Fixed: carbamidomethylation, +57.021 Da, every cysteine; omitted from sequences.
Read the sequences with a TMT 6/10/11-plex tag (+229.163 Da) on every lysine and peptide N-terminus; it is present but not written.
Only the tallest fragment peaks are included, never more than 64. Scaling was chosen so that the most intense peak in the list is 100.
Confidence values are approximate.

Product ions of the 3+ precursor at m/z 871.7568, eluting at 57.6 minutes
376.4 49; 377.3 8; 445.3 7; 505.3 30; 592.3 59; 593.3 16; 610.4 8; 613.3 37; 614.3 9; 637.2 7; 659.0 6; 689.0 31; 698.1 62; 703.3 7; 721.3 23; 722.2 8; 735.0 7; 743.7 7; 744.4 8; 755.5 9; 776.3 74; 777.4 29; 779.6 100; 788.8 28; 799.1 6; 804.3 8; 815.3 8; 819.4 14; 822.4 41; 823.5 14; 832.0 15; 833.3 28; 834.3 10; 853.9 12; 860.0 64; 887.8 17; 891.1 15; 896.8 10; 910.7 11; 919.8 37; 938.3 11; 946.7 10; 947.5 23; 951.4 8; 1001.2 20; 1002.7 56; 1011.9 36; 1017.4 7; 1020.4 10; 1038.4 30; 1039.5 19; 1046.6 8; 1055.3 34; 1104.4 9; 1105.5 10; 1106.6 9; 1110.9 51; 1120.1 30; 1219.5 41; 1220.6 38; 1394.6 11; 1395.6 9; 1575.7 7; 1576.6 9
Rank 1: TGGPAYGPSSDPSTASETESEK (prob. 99%)
Modifications: only the fixed ones
Elemental formula: C104[13C]8H175N25[15N]2O44
Organism: Mus musculus
Order not shown by the fragments: T1-G3, P4-A5, P8-S9, S13-A15
Fragment annotation:
b6: 776.3
y11^2: 698.1
y3: 592.3
y1: 376.4
y5: 822.4
b11: 1219.5
b11 13C: 1220.6
y16^2: 919.8
b5: 613.3
b19^2: 1011.9
b20^2: 1055.3
y2: 505.3
y7: 1038.4
b6 13C: 777.4
b15^2: 788.8
b7 or y14-18^2: 833.3
y4: 721.3
y17^2: 1001.2
y7 13C: 1039.5
y3 13C: 593.3
y15^2: 891.1
b16^2: 832.0
y5 13C: 823.5
y11: 1394.6
y7-18: 1020.4
b18^2: 946.7
b17^2: 896.8
b5 13C: 614.3
b10: 1104.4
y11 13C: 1395.6
y12^2: 755.5
y4 13C: 722.2
y6: 951.4
b11^2: 610.4
y1 13C: 377.3
b7-18: 815.3
y5-18: 804.3
y4-18: 703.3
b9: 1017.4
b14-18^2: 743.7
b3: 445.3
b15: 1575.7
y13^2: 799.1
b12^2: 659.0

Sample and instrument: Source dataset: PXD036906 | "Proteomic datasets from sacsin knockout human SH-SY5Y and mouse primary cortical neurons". This one is from Mus musculus. Enzyme used for proteolysis: trypsin. Ion dissociation was performed by CID. Low-resolution MS/MS; allow 0.5 m/z on fragment masses.